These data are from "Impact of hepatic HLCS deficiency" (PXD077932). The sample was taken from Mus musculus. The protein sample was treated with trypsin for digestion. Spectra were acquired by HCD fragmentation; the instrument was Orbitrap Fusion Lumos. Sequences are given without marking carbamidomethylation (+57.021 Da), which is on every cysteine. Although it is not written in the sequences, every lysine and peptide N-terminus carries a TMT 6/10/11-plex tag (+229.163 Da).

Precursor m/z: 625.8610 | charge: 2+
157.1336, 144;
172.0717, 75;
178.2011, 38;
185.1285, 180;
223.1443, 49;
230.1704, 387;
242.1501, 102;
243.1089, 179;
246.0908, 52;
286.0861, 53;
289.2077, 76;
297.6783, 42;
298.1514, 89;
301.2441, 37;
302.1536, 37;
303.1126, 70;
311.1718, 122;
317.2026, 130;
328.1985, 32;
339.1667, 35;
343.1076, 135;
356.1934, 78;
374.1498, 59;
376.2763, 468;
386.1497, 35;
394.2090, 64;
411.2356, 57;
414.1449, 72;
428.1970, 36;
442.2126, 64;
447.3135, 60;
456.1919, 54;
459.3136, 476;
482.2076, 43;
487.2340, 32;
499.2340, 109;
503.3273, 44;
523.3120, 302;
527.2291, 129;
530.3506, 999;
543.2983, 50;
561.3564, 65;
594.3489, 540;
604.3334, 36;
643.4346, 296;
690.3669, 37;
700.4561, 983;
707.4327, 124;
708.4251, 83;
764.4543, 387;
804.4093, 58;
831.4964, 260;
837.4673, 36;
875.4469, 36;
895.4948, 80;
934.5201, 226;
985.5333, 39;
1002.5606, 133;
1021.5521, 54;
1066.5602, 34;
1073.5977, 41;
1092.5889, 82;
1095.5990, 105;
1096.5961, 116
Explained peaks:
- y1, 376.2763
- y2, 447.3135
- y3, 561.3564
- y4, 708.4251
- y5, 837.4673
- y6, 934.5201
- b1, 317.2026
- b3, 543.2983
- b4, 690.3669
- b5, 804.4093
- b6, 875.4469
- a1, 289.2077
- whole tag, 230.1704
Peptide candidates:
  SPEFNAK (90%)
Theoretical neutral mass: 1249.7072 Da
Mass error: +0.2 ppm
Share of listed intensity explained: 19%
Cleavages seen: 6 of 6
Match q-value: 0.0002
Protein: Lysosomal alpha-mannosidase (Man2b1, O09159)
Location: 284-290
Order not fixed by the main ion series: none